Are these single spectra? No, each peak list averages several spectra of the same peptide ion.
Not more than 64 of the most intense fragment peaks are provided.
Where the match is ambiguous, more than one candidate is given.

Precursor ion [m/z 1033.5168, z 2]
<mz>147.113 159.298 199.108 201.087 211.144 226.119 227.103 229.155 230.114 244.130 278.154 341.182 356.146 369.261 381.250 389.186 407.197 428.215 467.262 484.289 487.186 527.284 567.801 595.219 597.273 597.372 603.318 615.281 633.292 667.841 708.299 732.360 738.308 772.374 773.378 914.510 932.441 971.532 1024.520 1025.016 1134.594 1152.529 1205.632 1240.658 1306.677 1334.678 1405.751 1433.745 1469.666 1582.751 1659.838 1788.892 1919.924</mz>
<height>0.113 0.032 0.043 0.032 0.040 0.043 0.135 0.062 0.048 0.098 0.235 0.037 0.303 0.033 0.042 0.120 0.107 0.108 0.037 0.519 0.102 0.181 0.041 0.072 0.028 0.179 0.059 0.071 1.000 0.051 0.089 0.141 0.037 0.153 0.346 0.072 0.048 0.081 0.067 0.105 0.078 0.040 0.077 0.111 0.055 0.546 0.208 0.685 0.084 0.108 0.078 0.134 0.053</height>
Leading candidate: RLVDLPGYGYAEVPEEMK - 0.99
Mods: none
Explained intensity: 80%
Backbone bonds with an ion: 12 of 17
Protein: Probable GTP-binding protein EngB (engB, P0A6P7)
Order not shown by the fragments: R1-V3, P6-Y8, P14-E15
Interpreted peaks: y1 = 147.113 | internal PE-CO = 199.108 | internal AE = 201.087 | internal LP = 211.144 | internal PE = 227.103 | y2 = 278.154 | internal PEE = 356.146 | b3 = 369.261 | y3-H2O = 389.186 | y3 = 407.197 | b4-NH3 = 467.262 | b4 = 484.289 | internal PEEM = 487.186 | b10++ = 567.801 | b5 = 597.372 | b11++ = 603.318 | y5-H2O = 615.281 | y5 = 633.292 | b12++ = 667.841 | y6 = 732.360 | b8 = 914.510 | y8 = 932.441 | b9 = 971.532 | prec-H2O++ = 1024.520 | prec-H2O++ iso1 = 1025.016 | b10 = 1134.594 | y10 = 1152.529 | b11 = 1205.632 | a12 = 1306.677 | b12 = 1334.678 | a13 = 1405.751 | b13 = 1433.745 | y13 = 1469.666 | y14 = 1582.751 | b15 = 1659.838 | b16 = 1788.892 | b17 = 1919.924

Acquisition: The sample material stems from Escherichia coli. Fragmentation type: HCD.